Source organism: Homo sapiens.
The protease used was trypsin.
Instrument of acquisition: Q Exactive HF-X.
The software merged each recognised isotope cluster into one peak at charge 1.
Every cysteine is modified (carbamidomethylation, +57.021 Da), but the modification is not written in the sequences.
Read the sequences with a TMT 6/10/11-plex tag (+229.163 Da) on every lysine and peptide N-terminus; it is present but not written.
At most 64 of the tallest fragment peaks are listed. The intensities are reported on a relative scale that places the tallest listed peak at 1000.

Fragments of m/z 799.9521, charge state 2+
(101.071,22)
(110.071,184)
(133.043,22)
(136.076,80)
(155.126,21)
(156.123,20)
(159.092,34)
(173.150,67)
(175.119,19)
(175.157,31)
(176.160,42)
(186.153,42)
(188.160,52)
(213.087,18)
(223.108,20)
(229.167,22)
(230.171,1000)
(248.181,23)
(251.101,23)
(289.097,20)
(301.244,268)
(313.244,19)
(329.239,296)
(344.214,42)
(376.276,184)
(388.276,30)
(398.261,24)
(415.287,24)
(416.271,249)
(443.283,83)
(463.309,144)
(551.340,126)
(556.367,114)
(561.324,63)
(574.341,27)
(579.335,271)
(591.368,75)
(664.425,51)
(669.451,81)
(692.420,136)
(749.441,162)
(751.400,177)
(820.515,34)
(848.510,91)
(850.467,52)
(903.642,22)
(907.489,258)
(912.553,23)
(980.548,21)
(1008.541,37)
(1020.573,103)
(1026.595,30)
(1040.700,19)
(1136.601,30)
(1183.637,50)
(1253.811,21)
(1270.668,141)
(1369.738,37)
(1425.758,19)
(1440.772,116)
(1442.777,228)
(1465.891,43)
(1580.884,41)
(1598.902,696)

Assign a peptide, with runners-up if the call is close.
VSYIGVCQSK 0.99

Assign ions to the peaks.
tag ion 230.171; prec 1598.902; b1 329.239; b3 579.335; a1 301.244; y6 907.489; b2 416.271; y1 376.276; y4 751.400; b5 749.441; y2 463.309; y9 1270.668; b4 692.420; a3 551.340; y7 1020.573; b6 848.510; imm Y 136.076; y3 591.368; b3-H2O 561.324; y5 850.467; a4 664.425; y8 1183.637; b7 1008.541; a6 820.515; b8 1136.601; a2 388.276; y3-NH3 574.341; b2-H2O 398.261; SY internal 251.101; imm Q 101.071; imm C(cam) 133.043; a7 980.548; SY-CO internal 223.108; CQ internal 289.097

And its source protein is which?
OCIA domain-containing protein 2 (OCIAD2, Q56VL3), residues 100 to 109.

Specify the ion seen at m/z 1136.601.
The peak at m/z 1136.601 comes from b8, that is, the first 8 residues (VSYIGVCQ), charge 1+.

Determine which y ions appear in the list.
y1, y2, y3, y4, y5, y6, y7, y8 and y9.

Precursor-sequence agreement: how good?
Calc. m/z 799.9525, error -0.4 ppm.